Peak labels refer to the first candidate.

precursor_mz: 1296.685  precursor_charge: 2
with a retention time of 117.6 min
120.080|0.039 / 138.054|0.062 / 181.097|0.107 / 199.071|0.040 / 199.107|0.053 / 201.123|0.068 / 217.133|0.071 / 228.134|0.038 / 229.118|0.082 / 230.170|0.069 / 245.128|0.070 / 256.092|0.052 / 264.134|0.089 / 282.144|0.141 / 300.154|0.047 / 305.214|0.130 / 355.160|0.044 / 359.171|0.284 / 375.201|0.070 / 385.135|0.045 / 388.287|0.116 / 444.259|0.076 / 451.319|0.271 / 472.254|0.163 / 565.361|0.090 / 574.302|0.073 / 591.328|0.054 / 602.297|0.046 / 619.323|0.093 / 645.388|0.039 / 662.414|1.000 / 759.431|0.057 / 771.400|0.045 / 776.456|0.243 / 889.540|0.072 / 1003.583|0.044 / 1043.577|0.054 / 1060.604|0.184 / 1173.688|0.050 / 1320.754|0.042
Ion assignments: 662.414 [y3]; 359.171 [internal-PFN]; 451.319 [y1]; 776.456 [y4]; 1060.604 [y7]; 472.254 [internal-PFNL]; 282.144 [internal-PTT-H2O]; 305.214 [tag ion]; 181.097 [internal-PT-H2O]; 619.323 [internal-PFNLF]; 565.361 [y2]; 229.118 [b2]; 889.540 [y5]; 217.133 [internal-PF-CO]; 375.201 [internal-FNL]; 245.128 [internal-PF]; 201.123 [a2]; 759.431 [y4-NH3]; 1043.577 [y7-NH3]; 199.107 [internal-PT]; 1173.688 [y8]; 300.154 [internal-PTT]; 355.160 [b4-H2O]; 1003.583 [y6]; 1320.754 [y9]; 120.080 [Imm-F]; 645.388 [y3-NH3]; 228.134 [internal-NL]
Assignment: VEGSEPTTPFNLFIGNLNPNK(+304.21) [99%]
Chemical formula: C111[13C]7H183N27[15N]2O36; Calculated mass: 2591.3556 Da; Explained intensity: 83%; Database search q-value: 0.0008; Measured neutral mass: 2591.355 Da; Order taken from the database: V1-E2, G3-L12

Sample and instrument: This one is from Mus musculus. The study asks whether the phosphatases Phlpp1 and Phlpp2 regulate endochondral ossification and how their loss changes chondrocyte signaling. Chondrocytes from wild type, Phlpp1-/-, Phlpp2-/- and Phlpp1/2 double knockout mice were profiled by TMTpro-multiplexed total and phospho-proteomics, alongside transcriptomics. Recorded for this sample: material: chondrocytes; extract: total protein (unenriched); fraction: 11. Enzymatic digestion was performed using trypsin. For these measurements the instrument was Orbitrap Fusion Lumos.